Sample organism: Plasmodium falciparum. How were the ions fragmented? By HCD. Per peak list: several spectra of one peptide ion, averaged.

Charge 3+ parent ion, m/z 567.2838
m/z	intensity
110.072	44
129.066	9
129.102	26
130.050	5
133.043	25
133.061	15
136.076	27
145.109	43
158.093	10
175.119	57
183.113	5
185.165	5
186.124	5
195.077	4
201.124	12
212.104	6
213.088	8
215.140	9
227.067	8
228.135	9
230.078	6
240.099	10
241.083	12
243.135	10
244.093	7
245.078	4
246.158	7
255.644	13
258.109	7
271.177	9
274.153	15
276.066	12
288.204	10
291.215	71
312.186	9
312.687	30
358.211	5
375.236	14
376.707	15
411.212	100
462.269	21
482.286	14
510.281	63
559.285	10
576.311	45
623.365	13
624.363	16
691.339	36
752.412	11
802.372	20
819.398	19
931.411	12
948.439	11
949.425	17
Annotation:
175.12 y1+ +R
288.20 y2+ +I
375.24 y3+ +S
462.27 y4+ +S
576.31 y5+ +N
691.34 y6+ +D
819.40 y7+ +Q
948.44 y8+ +E
274.15 b1+ +[iTRAQ4plex]-E
411.21 b2+ +H
510.28 b3+ +V
255.64 b3++
623.37 b4+ +L
312.19 b4++
752.41 b5+ +E
376.71 b5++
158.09 y1-NH3+
271.18 y2-NH3+
358.21 y3-NH3+
559.29 y5-NH3+
802.37 y7-NH3+
931.41 y8-NH3+
246.16 a1+
482.29 a3+
183.11 int(SI-H2O)
201.12 int(SI)
215.14 int(LE-CO)
230.08 int(DN)
240.10 int(EQ-H2O)
243.14 int(LE)
244.09 int(QD)
258.11 int(EQ)
110.07 immonium H
145.11 whole tag
Sequences that fit:
1. [iTRAQ4plex]-EHVLEEQDNSSIR - 0.99
Chemical formula: C67[13C]3H114N21[15N]O27
Calculated monoisotopic mass: 1698.8295 Da
Matched intensity: 69%
Cleavages seen: 12 of 12
Order not fixed by the main ion series: none